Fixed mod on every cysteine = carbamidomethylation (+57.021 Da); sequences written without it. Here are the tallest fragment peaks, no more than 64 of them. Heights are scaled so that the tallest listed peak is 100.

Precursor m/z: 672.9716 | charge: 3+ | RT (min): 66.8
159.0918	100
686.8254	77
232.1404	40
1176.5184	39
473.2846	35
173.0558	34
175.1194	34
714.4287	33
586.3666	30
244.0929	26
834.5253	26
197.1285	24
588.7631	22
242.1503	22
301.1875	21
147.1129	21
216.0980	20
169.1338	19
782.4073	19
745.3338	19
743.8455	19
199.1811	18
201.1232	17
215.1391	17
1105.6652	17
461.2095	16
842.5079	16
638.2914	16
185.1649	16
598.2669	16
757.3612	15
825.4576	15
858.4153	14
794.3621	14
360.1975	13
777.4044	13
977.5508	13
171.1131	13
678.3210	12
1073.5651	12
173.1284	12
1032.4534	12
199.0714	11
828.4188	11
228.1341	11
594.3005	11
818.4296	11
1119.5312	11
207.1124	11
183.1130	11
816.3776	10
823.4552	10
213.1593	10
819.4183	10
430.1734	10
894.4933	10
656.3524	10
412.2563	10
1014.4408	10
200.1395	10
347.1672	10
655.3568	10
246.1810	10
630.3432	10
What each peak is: y(1) = 175.12; y(2) = 232.14; y(3) = 347.17; y(4) = 461.21; y(5) = 598.27; y(6) = 745.33; y(7) = 858.42; y(10) = 1176.52; y(10)++ = 588.76; y(11)++ = 638.29; y(12)++ = 686.83; y(13)++ = 743.85; y(14)++ = 794.36; b(2) = 173.06; b(3) = 244.09; b(4) = 430.17; a(3) = 216.10; int. PV-CO = 169.13; int. PV = 197.13; Imm-W = 159.09
Hits:
- DGAWTNPVGTCLFHNN(+0.98)GR - 99%
Mods: deamidation on N16
Chemical formula: C86H125N27O28S
Calculated monoisotopic mass: 2015.8908 Da
Mass error: +1.1 ppm
Bond coverage: 14 of 17
Precursor neutral mass: 2015.893 Da
Residues whose order the peaks leave open: D1-G2, G9-C11

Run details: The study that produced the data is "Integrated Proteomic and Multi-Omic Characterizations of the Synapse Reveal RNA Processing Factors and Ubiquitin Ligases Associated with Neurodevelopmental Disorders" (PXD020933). Species in the dataset: Homo sapiens and Mus musculus. The proteins underwent trypsin digestion. Measured on Q Exactive (HCD).